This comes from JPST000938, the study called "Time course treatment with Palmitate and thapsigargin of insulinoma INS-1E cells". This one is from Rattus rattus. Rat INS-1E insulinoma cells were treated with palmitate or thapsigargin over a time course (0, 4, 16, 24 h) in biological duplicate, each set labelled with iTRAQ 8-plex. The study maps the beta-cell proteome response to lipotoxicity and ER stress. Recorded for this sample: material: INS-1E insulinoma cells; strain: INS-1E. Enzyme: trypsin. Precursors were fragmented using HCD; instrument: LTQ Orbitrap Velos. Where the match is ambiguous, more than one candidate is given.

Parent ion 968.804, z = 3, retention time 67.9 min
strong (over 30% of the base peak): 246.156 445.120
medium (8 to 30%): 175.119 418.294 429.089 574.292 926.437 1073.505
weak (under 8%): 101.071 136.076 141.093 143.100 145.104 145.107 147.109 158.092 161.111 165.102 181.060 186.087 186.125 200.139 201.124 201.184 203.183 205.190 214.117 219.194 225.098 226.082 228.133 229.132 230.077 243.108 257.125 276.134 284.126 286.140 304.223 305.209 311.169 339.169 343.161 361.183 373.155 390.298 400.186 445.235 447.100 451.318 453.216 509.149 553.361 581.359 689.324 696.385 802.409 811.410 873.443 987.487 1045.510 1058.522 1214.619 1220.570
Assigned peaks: y1 +R at 175.119; y2 +A at 246.156; y3 +D at 361.183; y5 +NV at 574.292; y6 +D at 689.324; y7 +L at 802.409; y8 +A at 873.443; y9 +N at 987.487; y10 +A at 1058.522; y12 +GV at 1214.619; b1 +[iTRAQ8plex]-I at 418.294; b2 +Y at 581.359; b3 +D at 696.385; b4 +D at 811.410; b5 +D at 926.437; b6 +F at 1073.505; b7 +F at 1220.570; y1-NH3 at 158.092; y2-NH3 at 229.132; a1 at 390.298; a2 at 553.361; a6 at 1045.510; AN internal at 186.087; NV-CO internal at 186.125; NL-CO internal at 200.139; NV internal at 214.117; NL internal at 228.133; DN internal at 230.077; QN internal at 243.108; ANA internal at 257.125; FQ internal at 276.134; LDG internal at 286.140; NLD internal at 343.161; NLDG internal at 400.186; YDDD internal at 509.149; Q immonium at 101.071; Y immonium at 136.076; intact tag at 305.209
Hits:
1) [iTRAQ8plex]-IYDDDFFQNLDGVANALDNVDAR	secure, 99%
Mods: an iTRAQ 8-plex tag on the N-terminus; Explained intensity: 53%; Residues whose order the peaks leave open: Q8-D11, G12-V13, N19-V20